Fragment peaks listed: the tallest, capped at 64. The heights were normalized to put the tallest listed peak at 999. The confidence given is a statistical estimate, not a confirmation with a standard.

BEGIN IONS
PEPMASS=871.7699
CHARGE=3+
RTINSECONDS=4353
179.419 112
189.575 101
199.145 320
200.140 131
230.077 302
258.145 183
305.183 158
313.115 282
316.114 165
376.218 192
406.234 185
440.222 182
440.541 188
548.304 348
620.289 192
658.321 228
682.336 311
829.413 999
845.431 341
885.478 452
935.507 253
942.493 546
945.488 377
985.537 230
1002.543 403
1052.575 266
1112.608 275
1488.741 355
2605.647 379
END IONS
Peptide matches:
1) KVSVEEGQSLADEEGLLFFETSAK (fairly high, 90%)
Calculated mass: 2612.2857 Da; Precursor error: +0.8 ppm; Share of listed intensity explained: 33%; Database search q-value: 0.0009; Protein match: Rab family GTPase (VPS21, Q59X89); Position in protein: 141-164
Ions assigned: y3 (305.18), y4 (406.23), y6 (682.34), y7 (829.41), y8 (942.49), y10 (1112.61), y2-H2O (200.14), int EEG (316.11)

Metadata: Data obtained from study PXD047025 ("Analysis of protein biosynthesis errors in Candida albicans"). The origin of the sample is Candida albicans. Sample details: strain: T0; genotype: wild type; material: cells; medium: YPD; time: exponential phase (OD 1.0-1.5). Digest: trypsin. Data acquired on Q Exactive.